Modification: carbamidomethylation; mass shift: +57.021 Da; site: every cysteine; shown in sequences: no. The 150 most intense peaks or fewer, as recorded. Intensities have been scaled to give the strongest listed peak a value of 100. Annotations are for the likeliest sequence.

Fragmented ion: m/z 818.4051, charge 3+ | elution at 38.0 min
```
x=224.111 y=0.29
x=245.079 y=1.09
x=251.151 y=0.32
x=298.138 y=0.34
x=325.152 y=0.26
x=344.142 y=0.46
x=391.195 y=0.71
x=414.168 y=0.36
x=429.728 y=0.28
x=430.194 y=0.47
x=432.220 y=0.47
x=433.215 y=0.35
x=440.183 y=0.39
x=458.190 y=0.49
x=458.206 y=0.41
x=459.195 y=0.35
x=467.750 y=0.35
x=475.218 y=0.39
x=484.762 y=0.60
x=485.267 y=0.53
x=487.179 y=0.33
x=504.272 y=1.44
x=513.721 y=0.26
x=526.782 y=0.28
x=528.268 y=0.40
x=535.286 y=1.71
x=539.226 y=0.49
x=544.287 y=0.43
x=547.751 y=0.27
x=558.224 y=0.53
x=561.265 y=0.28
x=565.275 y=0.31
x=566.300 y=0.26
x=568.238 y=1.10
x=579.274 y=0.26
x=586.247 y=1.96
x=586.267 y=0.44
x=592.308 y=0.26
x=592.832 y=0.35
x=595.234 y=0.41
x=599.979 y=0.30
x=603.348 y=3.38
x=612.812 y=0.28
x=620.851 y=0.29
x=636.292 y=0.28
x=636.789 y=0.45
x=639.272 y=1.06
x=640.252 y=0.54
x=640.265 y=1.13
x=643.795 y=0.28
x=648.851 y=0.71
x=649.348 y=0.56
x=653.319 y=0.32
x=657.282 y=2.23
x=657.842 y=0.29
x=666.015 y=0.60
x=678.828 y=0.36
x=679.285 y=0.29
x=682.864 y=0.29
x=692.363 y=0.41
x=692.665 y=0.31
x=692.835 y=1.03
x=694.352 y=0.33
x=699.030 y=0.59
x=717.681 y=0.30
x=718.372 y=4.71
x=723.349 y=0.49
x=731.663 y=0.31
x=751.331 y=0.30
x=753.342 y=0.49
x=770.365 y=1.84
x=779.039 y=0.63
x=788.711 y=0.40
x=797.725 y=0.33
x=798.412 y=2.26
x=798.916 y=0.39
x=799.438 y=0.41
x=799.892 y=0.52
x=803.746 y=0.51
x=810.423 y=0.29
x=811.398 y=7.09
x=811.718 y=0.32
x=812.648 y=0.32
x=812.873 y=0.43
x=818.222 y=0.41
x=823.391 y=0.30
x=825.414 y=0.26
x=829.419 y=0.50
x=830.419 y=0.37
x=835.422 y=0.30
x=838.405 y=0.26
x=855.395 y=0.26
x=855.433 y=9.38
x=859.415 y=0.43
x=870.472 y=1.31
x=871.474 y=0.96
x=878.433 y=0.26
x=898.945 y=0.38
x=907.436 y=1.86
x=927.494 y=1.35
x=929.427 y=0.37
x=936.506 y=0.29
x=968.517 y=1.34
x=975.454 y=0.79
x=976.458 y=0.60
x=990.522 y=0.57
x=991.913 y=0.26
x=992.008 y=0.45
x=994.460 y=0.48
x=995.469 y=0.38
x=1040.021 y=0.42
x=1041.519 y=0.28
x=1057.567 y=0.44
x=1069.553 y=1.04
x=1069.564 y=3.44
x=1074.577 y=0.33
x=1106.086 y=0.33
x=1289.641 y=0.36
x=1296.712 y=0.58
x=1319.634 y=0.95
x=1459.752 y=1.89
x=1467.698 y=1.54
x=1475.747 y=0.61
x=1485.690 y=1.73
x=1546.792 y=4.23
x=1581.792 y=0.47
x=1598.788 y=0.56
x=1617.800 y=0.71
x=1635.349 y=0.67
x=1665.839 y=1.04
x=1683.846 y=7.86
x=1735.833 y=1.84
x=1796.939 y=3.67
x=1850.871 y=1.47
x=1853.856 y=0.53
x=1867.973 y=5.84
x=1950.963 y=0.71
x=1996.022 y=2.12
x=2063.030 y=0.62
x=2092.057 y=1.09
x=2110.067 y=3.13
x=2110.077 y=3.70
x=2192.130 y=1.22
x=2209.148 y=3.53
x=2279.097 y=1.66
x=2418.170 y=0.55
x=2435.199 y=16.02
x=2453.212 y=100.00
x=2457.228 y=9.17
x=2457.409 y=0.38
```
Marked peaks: [(245.079, "b2"), (344.142, "b3"), (391.195, "y3"), (430.194, "a4"), (440.183, "b4-H2O"), (458.190, "b4"), (484.762, "y8(2+)"), (485.267, "y8(2+)+i"), (504.272, "y4"), (526.782, "y9-NH3(2+)"), (535.286, "y9(2+)"), (568.238, "b5-H2O"), (579.274, "b10(2+)"), (586.247, "b5"), (603.348, "y5"), (636.292, "b12(2+)"), (639.272, "b6-H2O"), (640.265, "b6-NH3"), (648.851, "y12(2+)"), (649.348, "y12(2+)+i"), (657.282, "b6"), (692.835, "b13(2+)"), (718.372, "y6"), (753.342, "b7-NH3"), (770.365, "b7"), (799.892, "b15(2+)"), (838.405, "y7-NH3"), (855.433, "y7"), (859.415, "b16-H2O(2+)"), (907.436, "b8"), (968.517, "y8"), (994.460, "b9"), (995.469, "b9+i"), (1069.564, "y9"), (1296.712, "y12"), (1459.752, "y13"), (1467.698, "b14-H2O"), (1485.690, "b14"), (1546.792, "y14"), (1598.788, "b15"), (1665.839, "y15-H2O"), (1683.846, "y15"), (1735.833, "b16"), (1796.939, "y16"), (1850.871, "b17"), (1867.973, "y17"), (1996.022, "y18"), (2063.030, "b19"), (2092.057, "y19-H2O"), (2110.067, "y19"), (2192.130, "y20-NH3"), (2209.148, "y20"), (2279.097, "b21"), (2453.212, "precursor")]
Sequence: EDVNQAIHSYGGITLHDVITDR
Assignment confidence: 0.99
Mods: none | Elemental formula: C105H165N31O37 | Mass error: -2.0 ppm | Explained intensity: 71% | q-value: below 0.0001 | Source protein: Nitropropane dioxygenase/trans-enoyl-CoA reductase family protein (CCNA_02457, A0A0H3CC55) | Position in protein: 114-135 | Protein's organism: Caulobacter vibrioides

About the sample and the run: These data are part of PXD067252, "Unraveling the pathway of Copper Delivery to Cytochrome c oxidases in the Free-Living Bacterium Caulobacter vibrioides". The sample derives from Caulobacter vibrioides NA1000. Sample details: strain: NA1000; material: whole cells. Digestion of the proteins employed trypsin. The measurements were made on timsTOF Pro.